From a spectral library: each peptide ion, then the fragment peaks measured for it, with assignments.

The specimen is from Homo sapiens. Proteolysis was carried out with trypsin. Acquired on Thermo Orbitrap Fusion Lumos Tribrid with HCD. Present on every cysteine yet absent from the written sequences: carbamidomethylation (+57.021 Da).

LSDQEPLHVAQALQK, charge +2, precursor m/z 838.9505
101.071 40 (imm. Q), 110.071 57 (imm. H), 129.102 68 (y1-18), 130.086 41 (y1-17), 147.113 59 (y1)
178.277 91, 201.122 40 (b2), 239.150 26, 242.150 24 (int(LQ)), 244.092 40 (int(DQ))
246.181 25, 257.160 53 (y2-18), 258.145 100 (y2-17), 271.140 23 (int(AQA)), 275.170 42 (y2)
298.140 33 (b3-18), 331.126 28 (int(SDQ)), 333.176 40, 348.200 38 (int(PLH)), 388.255 25 (y3)
436.230 24 (int(HVAQ)), 444.209 32 (b4), 447.273 27 (int(PLHV)), 447.763 24 (y8^2), 459.295 23 (y4)
460.167 28 (int(SDQE)), 552.828 36 (y10^2), 646.368 47 (int(PLHVAQ)), 658.389 78 (y6), 717.409 62
748.404 23, 757.448 42 (y7), 830.474 34, 831.494 28, 892.451 31
894.518 60 (y8), 1019.525 30 (b9), 1020.516 23, 1104.649 83 (y10), 1218.601 25 (b11)
Est. probability: 0.99